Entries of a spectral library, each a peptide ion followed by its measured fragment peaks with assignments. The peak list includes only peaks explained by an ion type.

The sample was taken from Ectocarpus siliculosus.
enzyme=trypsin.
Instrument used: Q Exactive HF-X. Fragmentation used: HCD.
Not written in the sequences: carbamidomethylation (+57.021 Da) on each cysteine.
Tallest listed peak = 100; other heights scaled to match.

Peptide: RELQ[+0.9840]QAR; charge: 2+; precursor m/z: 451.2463
102.056,10 "imm(E)"
112.087,9 "imm(R-NH3)"
157.108,5 "y1-H2O"
158.093,16 "y1-NH3"
175.119,100 "y1"
229.130,6 "y2-NH3"
246.157,17 "y2"
269.125,5 "b2-NH3"
374.216,4 "y3"
442.242,5 "precursor-H2O^2"
442.733,34 "precursor-NH3^2"
528.274,5 "b4"
616.341,6 "y5"
656.335,10 "b5"
727.367,4 "b6"
745.388,6 "y6"
Chance of being right: 95%

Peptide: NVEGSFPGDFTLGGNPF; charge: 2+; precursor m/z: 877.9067
171.113,2 "internal LG"
186.124,21 "a2"
187.071,3 "internal EG"
201.124,3 "internal VE-CO"
212.103,3 "internal NP"
214.119,17 "b2"
229.119,3 "internal VE"
263.139,100 "y2"
270.109,7 "internal PGD"
342.178,2 "internal LGGN"
343.168,5 "b3"
360.156,3 "y3-NH3"
377.186,3 "y3"
400.183,2 "b4"
417.177,6 "y4-NH3"
469.205,6 "b5-H2O"
474.194,3 "y5-NH3"
487.217,3 "b5"
518.223,4 "internal PGDFT"
604.311,4 "y6"
606.288,2 "a6"
616.273,6 "b6-H2O"
617.267,3 "b6-NH3"
631.313,4 "internal PGDFTL"
634.285,2 "b6"
688.332,3 "y7-NH3"
705.362,3 "y7"
1103.528,2 "y11-H2O"
1104.533,2 "y11-H2O isotope"
1121.520,8 "y11"
Chance of being right: 99%